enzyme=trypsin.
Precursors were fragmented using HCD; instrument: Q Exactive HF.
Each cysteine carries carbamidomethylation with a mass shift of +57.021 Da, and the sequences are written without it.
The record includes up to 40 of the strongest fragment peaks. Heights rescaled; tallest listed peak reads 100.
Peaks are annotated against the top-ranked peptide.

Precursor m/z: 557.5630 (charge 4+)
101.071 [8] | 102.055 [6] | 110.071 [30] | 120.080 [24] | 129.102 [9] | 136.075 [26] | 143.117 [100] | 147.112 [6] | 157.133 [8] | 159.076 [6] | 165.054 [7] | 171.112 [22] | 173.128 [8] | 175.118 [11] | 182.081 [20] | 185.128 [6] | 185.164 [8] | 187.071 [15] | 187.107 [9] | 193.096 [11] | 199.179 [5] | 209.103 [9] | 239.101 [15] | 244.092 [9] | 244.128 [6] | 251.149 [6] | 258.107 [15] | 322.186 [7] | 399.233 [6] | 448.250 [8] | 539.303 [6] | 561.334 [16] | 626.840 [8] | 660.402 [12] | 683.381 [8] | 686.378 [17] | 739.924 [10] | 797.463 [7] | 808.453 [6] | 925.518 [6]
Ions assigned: y1 +R 175.118, y4 +VSS 448.250, y5 +I 561.334, y6 +V 660.402, y7 +H 797.463, y7^2 399.233, y9 +GA 925.518, y12^2 +AQQ 626.840, y13^2 +L 683.381, y14^2 +L 739.924, y15^2 +H 808.453, y15^3 539.303, y20^3 686.378, b2 +GI 171.112, a2 143.117, int(AI-28) 157.133, int(GE-28) 159.076, int(AI) 185.128, int(GE) 187.071, int(VS) 187.107, int(AH) 209.103, int(HL) 251.149, int(GEA) 258.107, int(IAH) 322.186, imm. Q 101.071, imm. E 102.055, imm. H 110.071
Best hit: GIGEAIAHLLAQQGAHVIVSSR (confidence 99%)
PTMs: none
Monoisotopic mass: 2226.2233 Da
Bond coverage: 11 of 21